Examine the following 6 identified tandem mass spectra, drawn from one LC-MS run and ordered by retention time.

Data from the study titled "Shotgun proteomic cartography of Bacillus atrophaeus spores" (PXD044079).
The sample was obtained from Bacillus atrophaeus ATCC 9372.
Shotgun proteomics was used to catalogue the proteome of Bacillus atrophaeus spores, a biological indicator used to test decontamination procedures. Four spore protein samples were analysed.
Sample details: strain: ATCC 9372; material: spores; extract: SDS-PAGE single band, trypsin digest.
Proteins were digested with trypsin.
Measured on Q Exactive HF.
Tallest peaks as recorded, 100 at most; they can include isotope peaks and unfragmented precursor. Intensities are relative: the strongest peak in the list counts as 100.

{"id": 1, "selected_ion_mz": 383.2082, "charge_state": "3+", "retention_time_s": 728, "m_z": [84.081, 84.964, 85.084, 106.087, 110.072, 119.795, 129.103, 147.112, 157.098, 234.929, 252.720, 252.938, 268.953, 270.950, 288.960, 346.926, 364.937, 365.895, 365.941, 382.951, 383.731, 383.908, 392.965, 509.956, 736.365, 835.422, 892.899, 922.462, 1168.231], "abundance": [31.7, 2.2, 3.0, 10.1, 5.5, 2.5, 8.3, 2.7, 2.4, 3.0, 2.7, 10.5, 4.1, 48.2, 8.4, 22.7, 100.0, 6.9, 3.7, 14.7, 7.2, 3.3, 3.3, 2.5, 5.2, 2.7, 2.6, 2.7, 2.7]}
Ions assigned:
- y1 +K, 147.112
- y6, 736.365
- y7 +V, 835.422
- y8 +S, 922.462
- b3²⁺ +KPS, 157.098
- y1-H2O, 129.103
- K-NH3 immonium, 84.081
- H immonium, 110.072
- K-NH3 immonium+i, 85.084
Top hit: KPSVTSHTYK (0.90)
PTMs: none
Formula: C51H82N14O16
Protein's organism: Bacillus atrophaeus
Order taken from the database: K1-P2, T5-Y9

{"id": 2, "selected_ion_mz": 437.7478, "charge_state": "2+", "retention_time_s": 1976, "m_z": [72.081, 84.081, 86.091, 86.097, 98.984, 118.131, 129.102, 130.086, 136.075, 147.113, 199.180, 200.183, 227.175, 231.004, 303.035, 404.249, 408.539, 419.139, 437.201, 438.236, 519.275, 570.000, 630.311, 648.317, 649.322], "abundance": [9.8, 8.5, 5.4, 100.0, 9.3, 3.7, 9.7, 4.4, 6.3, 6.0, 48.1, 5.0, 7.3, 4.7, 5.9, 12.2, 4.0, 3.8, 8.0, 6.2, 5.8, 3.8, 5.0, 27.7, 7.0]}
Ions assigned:
- y1 +K, 147.113
- y4 +TGV, 404.249
- y5 +D, 519.275
- y6 +E, 648.317
- b2 +II, 227.175
- y1-H2O, 129.102
- y1-NH3, 130.086
- y6-H2O, 630.311
- a2, 199.180
- V immonium, 72.081
- K-NH3 immonium, 84.081
- L/I immonium, 86.097
- a2+i, 200.183
- y6+i, 649.322
Top hit: IIEDTGVK (0.99)
PTMs: none
Formula: C38H67N9O14
Protein's organism: Bacillus atrophaeus
Order taken from the database: T5-V7

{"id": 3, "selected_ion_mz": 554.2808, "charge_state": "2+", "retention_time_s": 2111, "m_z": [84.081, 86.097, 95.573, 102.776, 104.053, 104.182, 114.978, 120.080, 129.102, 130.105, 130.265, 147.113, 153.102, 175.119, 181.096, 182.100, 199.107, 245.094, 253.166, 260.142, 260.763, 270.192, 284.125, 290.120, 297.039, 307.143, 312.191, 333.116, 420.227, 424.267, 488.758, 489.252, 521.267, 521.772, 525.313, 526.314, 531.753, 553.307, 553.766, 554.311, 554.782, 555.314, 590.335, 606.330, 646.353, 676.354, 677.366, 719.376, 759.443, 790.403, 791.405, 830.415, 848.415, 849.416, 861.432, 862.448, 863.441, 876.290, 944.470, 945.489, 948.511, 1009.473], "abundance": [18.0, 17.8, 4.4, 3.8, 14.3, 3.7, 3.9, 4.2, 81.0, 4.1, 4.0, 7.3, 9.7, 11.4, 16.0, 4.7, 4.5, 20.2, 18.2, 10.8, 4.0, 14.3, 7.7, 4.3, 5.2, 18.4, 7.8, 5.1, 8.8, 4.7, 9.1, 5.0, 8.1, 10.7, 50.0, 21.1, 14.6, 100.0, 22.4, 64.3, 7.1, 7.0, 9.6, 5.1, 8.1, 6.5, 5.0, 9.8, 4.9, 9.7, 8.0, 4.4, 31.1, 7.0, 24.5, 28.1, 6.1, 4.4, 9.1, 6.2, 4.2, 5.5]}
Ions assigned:
- y1 +K, 147.113
- y2 +C(+57.02), 307.143
- y3 +L, 420.227
- y5 +GL, 590.335
- y6 +E, 719.376
- y7 +E, 848.415
- y8²⁺ +K, 488.758
- b2 +MK, 260.142
- y1-H2O, 129.102
- y2-NH3, 290.120
- y7-H2O, 830.415
- K-NH3 immonium, 84.081
- L/I immonium, 86.097
- M immonium, 104.053
- y1-H2O+i, 130.105
- y7+i, 849.416
Top hit: MKEEGLLC(+57.02)K (0.99)
PTMs: carbamidomethylation on C8
Formula: C46H82N12O15S2
Protein's organism: Bacillus atrophaeus
Order taken from the database: G5-L6

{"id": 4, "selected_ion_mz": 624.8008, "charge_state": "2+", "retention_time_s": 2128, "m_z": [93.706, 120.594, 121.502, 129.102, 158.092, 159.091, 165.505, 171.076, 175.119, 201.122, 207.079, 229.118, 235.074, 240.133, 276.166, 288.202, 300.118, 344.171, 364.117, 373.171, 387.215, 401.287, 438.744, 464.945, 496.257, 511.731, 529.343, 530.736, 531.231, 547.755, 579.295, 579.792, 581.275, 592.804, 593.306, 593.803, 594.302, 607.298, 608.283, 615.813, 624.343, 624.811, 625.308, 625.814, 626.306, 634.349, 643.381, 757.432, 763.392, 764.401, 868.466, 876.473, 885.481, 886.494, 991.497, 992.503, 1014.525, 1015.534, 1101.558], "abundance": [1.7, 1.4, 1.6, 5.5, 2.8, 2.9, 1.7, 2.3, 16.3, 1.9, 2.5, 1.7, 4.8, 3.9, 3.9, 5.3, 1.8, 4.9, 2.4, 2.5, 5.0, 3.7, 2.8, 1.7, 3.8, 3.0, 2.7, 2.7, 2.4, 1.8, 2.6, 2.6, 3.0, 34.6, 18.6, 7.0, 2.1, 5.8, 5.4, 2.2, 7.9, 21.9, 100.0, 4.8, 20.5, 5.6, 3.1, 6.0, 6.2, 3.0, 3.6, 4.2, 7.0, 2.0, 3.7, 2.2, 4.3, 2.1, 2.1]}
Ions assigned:
- y1 +R, 175.119
- y2 +L, 288.202
- y3 +L, 401.287
- y4 +Q, 529.343
- y5 +N, 643.381
- y6 +N, 757.432
- y7 +Q, 885.481
- y8 +E, 1014.525
- y9 +S, 1101.558
- b2 +M(+15.99)S, 235.074
- b3 +E, 364.117
- y1-NH3, 158.092
- y7-NH3, 868.466
- b2-CH4SO, 171.076
- b3-CH4SO, 300.118
- a2, 207.079
- precursor-CH4SO²⁺, 592.804
- precursor-CH4SO²⁺+i, 593.306
- precursor-CH4SO²⁺+2i, 593.803
- precursor-CH4SO²⁺+3i, 594.302
- y8+i, 1015.534
Top hit: M(+15.99)SEQNNQLLR (0.99)
PTMs: oxidation on M1
Formula: C49H85N17O19S
Protein's organism: Bacillus atrophaeus
Order taken from the database: none

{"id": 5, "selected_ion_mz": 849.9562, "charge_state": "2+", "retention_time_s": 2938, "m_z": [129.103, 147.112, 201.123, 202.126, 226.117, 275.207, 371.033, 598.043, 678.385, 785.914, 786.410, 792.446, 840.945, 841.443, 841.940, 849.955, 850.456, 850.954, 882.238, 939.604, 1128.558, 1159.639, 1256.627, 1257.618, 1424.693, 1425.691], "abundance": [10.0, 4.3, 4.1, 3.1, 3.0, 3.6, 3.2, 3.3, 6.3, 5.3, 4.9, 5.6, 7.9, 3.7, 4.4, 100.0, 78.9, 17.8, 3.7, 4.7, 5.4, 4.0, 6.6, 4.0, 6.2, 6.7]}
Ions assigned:
- y1 +K, 147.112
- y2 +K, 275.207
- y9, 939.604
- y13²⁺, 678.385
- y15²⁺ +ID, 792.446
- b10, 1128.558
- b12 +AG, 1256.627
- b14 +PA, 1424.693
- y1-H2O, 129.103
- a2, 201.123
- precursor-H2O²⁺, 840.945
- precursor²⁺, 849.955
- AGP internal, 226.117
- precursor-H2O²⁺+i, 841.443
- precursor-H2O²⁺+2i, 841.940
- precursor²⁺+i, 850.456
- precursor²⁺+2i, 850.954
- b14+i, 1425.691
Top hit: DIDEATDRVIAGPAKK (0.90)
PTMs: none
Formula: C72H123N21O26
Protein's organism: Bacillus atrophaeus
Order taken from the database: I2-D3, E4-D7, R8-I10, A11-G12, P13-A14

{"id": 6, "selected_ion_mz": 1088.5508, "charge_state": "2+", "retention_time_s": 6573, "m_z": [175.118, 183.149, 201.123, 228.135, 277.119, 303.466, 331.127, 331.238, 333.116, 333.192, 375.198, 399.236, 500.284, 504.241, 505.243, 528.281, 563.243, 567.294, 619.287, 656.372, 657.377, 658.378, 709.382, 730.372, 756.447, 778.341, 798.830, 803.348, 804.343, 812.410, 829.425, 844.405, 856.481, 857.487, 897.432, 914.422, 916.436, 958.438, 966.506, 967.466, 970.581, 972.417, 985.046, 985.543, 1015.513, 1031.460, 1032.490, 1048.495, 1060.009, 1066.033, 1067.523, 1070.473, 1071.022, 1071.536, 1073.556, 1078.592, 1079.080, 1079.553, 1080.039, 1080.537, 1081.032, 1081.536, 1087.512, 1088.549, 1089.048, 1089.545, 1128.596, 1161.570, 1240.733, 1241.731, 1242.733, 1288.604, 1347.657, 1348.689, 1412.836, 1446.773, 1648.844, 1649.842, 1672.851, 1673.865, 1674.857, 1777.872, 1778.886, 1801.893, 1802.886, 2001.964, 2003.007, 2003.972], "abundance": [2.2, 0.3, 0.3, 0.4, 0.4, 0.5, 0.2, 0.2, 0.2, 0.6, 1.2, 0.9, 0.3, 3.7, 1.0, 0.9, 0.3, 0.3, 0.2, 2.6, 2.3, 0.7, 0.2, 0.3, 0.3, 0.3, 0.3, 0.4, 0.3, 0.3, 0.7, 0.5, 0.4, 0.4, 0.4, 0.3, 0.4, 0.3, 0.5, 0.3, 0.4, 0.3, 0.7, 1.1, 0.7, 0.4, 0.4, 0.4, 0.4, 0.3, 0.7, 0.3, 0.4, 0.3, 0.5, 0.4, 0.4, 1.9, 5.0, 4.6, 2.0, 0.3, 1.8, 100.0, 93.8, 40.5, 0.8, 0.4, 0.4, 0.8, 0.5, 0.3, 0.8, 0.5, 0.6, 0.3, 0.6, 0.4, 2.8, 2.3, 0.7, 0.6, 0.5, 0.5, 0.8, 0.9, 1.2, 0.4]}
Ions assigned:
- y1 +R, 175.118
- y3 +AE, 375.198
- y4 +E, 504.241
- y10, 1048.495
- y11 +L, 1161.570
- y13 +SV, 1347.657
- y16 +MAV, 1648.844
- y17 +E, 1777.872
- b3 +RIE, 399.236
- b4 +E, 528.281
- b7 +MAV, 829.425
- b8 +S, 916.436
- b9 +V, 1015.513
- b10 +L, 1128.596
- b16, 1672.851
- b17 +E, 1801.893
- b19 +AE, 2001.964
- y10-NH3, 1031.460
- b7-NH3, 812.410
- a4, 500.284
- precursor-H2O²⁺, 1079.553
- precursor-NH3²⁺, 1080.039
- precursor²⁺, 1088.549
- LS internal, 201.123
- y4+i, 505.243
- precursor-NH3²⁺+i, 1080.537
- precursor-NH3²⁺+2i, 1081.032
- precursor-NH3²⁺+3i, 1081.536
- precursor²⁺+i, 1089.048
- precursor²⁺+2i, 1089.545
- y16+i, 1649.842
- b16+i, 1673.865
- b16+2i, 1674.857
- y17+i, 1778.886
- b17+i, 1802.886
Top hit: RIEEMAVSVLSGVVSDEAER (0.90)
PTMs: none
Formula: C90H154N26O34S
Protein's organism: Bacillus atrophaeus
Order taken from the database: R1-E3, M5-V7, S11-D16, A18-E19